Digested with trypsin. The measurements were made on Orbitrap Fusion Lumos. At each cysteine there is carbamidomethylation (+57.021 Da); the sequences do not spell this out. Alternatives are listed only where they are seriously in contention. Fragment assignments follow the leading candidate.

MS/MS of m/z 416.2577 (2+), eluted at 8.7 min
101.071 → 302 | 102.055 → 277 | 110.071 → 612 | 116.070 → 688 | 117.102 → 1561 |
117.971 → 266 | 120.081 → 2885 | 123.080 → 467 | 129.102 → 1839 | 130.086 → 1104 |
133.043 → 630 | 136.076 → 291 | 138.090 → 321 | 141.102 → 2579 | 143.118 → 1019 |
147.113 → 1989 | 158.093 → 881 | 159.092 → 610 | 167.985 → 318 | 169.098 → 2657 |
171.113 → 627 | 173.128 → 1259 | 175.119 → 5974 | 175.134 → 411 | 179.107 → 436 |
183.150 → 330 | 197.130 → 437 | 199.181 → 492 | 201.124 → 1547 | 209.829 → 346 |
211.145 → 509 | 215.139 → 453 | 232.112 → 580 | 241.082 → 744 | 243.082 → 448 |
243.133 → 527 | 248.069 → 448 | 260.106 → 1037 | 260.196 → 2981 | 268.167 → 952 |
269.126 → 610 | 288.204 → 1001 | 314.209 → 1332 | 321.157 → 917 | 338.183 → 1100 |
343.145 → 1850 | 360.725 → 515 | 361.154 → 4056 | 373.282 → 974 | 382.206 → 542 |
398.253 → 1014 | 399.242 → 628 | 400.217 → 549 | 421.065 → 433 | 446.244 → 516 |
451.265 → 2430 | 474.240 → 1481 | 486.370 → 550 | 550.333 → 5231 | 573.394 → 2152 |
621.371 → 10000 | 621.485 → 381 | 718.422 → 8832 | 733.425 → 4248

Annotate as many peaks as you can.
175.119 y1 +R; 338.183 y2 +Y; 451.265 y3 +I; 550.333 y4 +V; 621.371 y5 +A; 718.422 y6 +P; 211.145 b2 +IP; 158.093 y1-NH3; 321.157 y2-NH3; 183.150 a2; 268.167 internal-PAV; 136.076 imm. Y

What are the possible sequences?
IPAVIYR, confident, 99%